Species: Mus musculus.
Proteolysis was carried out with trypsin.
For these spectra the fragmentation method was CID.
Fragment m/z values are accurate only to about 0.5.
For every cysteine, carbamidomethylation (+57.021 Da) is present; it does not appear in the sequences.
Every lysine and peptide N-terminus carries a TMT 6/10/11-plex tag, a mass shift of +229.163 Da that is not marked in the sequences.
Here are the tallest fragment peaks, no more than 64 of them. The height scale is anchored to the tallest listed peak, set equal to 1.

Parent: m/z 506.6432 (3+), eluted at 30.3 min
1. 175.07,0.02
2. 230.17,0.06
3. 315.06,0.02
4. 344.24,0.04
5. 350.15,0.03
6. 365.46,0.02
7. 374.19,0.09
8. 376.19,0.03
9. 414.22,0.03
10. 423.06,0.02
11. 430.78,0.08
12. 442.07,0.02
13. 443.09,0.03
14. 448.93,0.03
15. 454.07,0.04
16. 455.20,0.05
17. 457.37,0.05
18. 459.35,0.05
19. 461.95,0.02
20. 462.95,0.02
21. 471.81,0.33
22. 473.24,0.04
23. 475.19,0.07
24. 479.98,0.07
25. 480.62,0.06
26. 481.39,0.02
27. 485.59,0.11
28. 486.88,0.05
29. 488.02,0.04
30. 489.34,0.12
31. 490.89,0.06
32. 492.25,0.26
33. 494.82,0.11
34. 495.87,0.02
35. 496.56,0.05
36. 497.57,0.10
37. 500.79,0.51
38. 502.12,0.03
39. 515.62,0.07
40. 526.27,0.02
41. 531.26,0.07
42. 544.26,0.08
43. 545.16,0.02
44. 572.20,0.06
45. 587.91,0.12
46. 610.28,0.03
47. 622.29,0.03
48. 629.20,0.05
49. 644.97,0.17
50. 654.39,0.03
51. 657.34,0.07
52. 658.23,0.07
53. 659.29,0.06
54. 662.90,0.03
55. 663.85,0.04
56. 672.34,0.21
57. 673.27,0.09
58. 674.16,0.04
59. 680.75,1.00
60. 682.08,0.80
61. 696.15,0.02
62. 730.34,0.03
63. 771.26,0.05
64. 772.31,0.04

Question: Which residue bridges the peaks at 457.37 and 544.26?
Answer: gap=86.89; residue=serine (S); residue mass=87.03

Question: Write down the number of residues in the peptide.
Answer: The peptide has 9 residues.

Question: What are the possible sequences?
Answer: NLSLNTNKR
Estimated confidence: 0.98
Lower-ranked matches: nothing close

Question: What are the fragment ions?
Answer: 175.07 y1 | 374.19 y4++ | 587.91 y8++ | 344.24 b1 | 457.37 b2 | 544.26 b3 | 657.34 b4 | 672.34 b8++ | 500.79 precursor-H2O+++ | 545.16 b3 iso1

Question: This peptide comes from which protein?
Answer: RNA-binding protein 12B-A (Rbm12b1, Q80YR9), residues 289 to 297 (not unique: other genes encoding it, 1).